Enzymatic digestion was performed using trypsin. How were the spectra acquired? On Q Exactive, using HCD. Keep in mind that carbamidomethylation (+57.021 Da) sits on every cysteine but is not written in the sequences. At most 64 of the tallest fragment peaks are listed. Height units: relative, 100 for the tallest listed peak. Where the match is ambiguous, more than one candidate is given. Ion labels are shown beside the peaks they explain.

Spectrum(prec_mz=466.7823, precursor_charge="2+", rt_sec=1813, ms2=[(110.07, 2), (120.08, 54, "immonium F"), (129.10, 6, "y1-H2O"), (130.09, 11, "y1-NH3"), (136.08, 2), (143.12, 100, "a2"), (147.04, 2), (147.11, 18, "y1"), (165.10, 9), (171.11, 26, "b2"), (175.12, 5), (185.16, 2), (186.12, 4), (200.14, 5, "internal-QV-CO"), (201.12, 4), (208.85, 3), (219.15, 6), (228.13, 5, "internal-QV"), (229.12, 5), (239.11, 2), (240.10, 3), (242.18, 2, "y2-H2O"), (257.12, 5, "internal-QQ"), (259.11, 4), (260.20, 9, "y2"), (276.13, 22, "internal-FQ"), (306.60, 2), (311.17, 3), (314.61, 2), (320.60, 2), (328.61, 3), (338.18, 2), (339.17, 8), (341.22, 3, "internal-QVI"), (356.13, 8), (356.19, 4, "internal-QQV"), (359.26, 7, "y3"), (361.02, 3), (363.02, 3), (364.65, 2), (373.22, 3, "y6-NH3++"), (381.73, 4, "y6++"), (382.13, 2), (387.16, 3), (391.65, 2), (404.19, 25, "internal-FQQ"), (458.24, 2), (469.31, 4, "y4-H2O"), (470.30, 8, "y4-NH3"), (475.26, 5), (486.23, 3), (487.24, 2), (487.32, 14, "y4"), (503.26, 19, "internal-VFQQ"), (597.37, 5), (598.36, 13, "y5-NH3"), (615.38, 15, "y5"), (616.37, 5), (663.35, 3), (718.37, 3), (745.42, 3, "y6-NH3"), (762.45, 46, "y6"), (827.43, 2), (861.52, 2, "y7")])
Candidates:
1. AVFQQVIK [0.99]
Modified residues: none; Molecular formula: C44H73N11O11; Theoretical neutral mass: 931.5491 Da; Precursor error: +1.0 ppm; Intensity explained: 77%; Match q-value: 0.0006; Measured neutral mass: 931.550 Da; Order not shown by the fragments: none